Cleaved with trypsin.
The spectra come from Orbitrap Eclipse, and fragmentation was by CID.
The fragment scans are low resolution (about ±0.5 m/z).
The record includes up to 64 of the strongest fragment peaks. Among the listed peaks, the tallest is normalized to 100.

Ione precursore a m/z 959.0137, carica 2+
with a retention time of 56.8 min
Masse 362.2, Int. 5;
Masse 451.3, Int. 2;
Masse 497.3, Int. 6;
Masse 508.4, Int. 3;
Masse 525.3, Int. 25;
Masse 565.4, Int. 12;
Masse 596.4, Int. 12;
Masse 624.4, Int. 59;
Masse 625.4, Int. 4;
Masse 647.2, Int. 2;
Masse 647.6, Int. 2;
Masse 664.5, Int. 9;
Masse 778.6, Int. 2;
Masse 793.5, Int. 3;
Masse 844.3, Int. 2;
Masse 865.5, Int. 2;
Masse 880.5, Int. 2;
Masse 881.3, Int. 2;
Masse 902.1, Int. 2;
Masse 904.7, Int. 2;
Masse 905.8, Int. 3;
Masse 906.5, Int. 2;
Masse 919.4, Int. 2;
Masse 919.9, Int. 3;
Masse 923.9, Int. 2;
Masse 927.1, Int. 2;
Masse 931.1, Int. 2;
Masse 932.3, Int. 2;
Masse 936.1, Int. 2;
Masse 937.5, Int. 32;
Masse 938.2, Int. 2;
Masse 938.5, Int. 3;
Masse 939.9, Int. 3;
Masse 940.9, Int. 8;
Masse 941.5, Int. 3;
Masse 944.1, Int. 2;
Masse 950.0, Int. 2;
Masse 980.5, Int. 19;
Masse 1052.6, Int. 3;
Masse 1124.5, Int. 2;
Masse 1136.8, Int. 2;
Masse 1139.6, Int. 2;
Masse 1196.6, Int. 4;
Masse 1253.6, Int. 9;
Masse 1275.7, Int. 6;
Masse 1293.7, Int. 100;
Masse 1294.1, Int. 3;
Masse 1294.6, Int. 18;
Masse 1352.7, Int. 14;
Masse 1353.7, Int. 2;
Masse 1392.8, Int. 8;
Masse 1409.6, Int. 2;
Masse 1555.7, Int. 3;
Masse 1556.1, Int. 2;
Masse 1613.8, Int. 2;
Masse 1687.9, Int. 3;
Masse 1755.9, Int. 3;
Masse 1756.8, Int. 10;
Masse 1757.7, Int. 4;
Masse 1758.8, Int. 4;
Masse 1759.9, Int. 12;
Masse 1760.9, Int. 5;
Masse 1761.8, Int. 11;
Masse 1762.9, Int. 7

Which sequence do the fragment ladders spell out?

A precursor at m/z 959.0137 with charge 2+ means a neutral mass of 1916.013 Da.

y ions in order from the C-terminus, measured from water plus a proton (19.018):
y1 451.3: +432.3 = K(+304.21)
y2 508.4: +57.1 = G
y3 565.4: +57.0 = G
y4 664.5: +99.1 = V
y5 793.5: +129.0 = E
y6 880.5: +87.0 = S
y7 937.5: +57.0 = G
y8 1052.6: +115.1 = D
y9 1139.6: +87.0 = S
y10 1196.6: +57.0 = G
y11 1293.7: +97.1 = P
y12 1392.8: +99.1 = V
y13 1555.7: +162.9 = Y
From the last y ion to the whole peptide (MH+): 361.3 = G with the terminal +304.21

For the b series, read from the N-terminus and start from a proton (1.007):
b1 362.2: +361.2 = G with the terminal +304.21
b2 525.3: +163.1 = Y
b3 624.4: +99.1 = V
b? 865.5: +241.1 = possibly L/I + Q
b? 980.5: +115.0 = D
b? 1124.5: +144.0 = possibly G + S
b? 1253.6: +129.1 = E
b? 1352.7: +99.1 = V
Remainder from the last b ion to MH+ minus water: 546.3 = possibly K(+304.21) + N

This spectrum was matched to (tmtpro)-GYVPGSDGSEVGGK(tmtpro), which has a computed mass of 1916.014 Da.

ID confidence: almost certain, 99%
Peak annotations:
451.3: y1
508.4: y2
565.4: y3
664.5: y4
793.5: y5
880.5: y6
937.5: y7
1052.6: y8
1139.6: y9
1196.6: y10
1293.7: y11
1392.8: y12
1555.7: y13
362.2: b1
525.3: b2
624.4: b3
865.5: b6
980.5: b7
1124.5: b9
1253.6: b10
1352.7: b11
1275.7: y11-H2O
497.3: a2
596.4: a3
950.0: precursor-H2O^2+
625.4: b3 isotope
1353.7: b11 isotope